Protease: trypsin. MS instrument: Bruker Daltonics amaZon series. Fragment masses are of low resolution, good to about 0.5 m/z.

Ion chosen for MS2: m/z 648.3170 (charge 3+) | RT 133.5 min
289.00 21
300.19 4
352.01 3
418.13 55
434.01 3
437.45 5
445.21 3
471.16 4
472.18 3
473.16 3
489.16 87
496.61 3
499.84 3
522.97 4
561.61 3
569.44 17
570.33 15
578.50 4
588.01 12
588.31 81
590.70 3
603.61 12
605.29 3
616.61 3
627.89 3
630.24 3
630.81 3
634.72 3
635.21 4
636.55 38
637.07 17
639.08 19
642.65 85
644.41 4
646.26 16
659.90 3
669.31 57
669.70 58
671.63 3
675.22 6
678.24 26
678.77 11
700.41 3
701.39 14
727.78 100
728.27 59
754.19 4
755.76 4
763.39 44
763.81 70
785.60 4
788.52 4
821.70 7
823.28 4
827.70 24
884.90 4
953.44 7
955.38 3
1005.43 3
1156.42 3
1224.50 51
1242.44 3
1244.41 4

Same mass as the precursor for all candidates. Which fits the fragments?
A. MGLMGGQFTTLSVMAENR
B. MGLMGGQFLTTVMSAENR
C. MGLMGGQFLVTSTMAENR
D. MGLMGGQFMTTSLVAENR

(D)

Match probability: 99%
Assigned peaks:
289.00: y2
418.13: y3
445.21: y8 2+
471.16: y4-H2O
489.16: y4
569.44: b11-H2O 2+
588.31: y5
634.72: y11 2+
642.65: p-H2O 3+
669.31: b13-H2O 2+
675.22: b7
678.24: b13 2+
701.39: y6
728.27: b14 2+
755.76: y14 2+
763.81: b15 2+
788.52: y7
827.70: b16 2+
884.90: b17 2+
953.44: b9
1224.50: b12-H2O
1242.44: b12